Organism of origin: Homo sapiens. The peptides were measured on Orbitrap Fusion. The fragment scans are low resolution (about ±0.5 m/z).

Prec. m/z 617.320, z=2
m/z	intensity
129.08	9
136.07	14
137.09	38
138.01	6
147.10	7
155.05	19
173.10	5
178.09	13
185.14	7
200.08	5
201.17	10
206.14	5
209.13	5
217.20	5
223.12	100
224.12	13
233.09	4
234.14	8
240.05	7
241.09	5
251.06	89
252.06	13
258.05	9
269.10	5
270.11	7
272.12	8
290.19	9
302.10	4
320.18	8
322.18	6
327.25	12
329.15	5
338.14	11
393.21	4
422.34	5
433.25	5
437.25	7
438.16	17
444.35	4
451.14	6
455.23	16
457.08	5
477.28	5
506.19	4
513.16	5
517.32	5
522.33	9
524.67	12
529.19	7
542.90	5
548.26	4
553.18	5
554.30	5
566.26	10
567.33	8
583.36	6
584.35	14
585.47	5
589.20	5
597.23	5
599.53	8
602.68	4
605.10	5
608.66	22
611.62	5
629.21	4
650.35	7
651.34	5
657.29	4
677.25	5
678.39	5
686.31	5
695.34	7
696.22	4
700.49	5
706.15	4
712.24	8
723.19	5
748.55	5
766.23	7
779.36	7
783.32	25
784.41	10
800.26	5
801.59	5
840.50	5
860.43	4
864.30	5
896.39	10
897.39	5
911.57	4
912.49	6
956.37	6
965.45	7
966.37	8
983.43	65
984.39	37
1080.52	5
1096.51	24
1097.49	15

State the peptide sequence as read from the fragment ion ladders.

Precursor neutral mass is 1232.625 Da (m/z 617.320, charge state 2+).

y series read C-terminus first; origin at water plus a proton (19.018):
y(n) 155.05: +136.03 = a stretch of undetermined residues
y(n) 270.11: +115.06 = D
y(n) 327.25: +57.14 = G
y(n) 455.23: +127.98 = K/Q
y(n) 584.35: +129.12 = E
y(n) 712.24: +127.89 = K/Q
y(n) 783.32: +71.08 = A
y(n) 896.39: +113.07 = L/I
y(n) 983.43: +87.04 = S
y(n) 1096.51: +113.08 = L/I
Mass difference, last y ion to MH+: 137.12 = H

In the b series, reading runs from the N-terminus and begins at a proton (1.007):
b2 251.06: +250.05 = a gap, perhaps H + L/I, or S + Y
b3 338.14: +87.08 = S
b4 451.14: +113.00 = L/I
b5 522.33: +71.19 = A
b6 650.35: +128.02 = K/Q
b7 779.36: +129.01 = E

Result: HLSLA(K/Q)E(K/Q)GD[136.03 Da], incomplete where a mass is shown. Leu and Ile weigh the same, so both are written L.

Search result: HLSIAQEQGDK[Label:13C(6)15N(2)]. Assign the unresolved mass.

Gap 136.03 -> K[Label:13C(6)15N(2)] (136.109)
Whole peptide: calculated 1232.624 Da, measured 1232.625.

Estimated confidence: 99%
Marked peaks:
y1 +K[Label:13C(6)15N(2)]	155.05
y2 +D	270.11
y3 +G	327.25
y4 +Q	455.23
y5 +E	584.35
y6 +Q	712.24
y7 +A	783.32
y8 +I	896.39
y9 +S	983.43
y10 +L	1096.51
b2 +HL	251.06
b3 +S	338.14
b4 +I	451.14
b5 +A	522.33
b6 +Q	650.35
b7 +E	779.36
y1-H2O	137.09
y4-H2O	437.25
y4-NH3	438.16
y5-H2O	566.26
y9-H2O	965.45
y9-NH3	966.37
b2-H2O	233.09
b3-H2O	320.18
b4-H2O	433.25
a2	223.12
y5 M+1	585.47
y7 M+1	784.41
y8 M+1	897.39
y9 M+1	984.39
y10 M+1	1097.49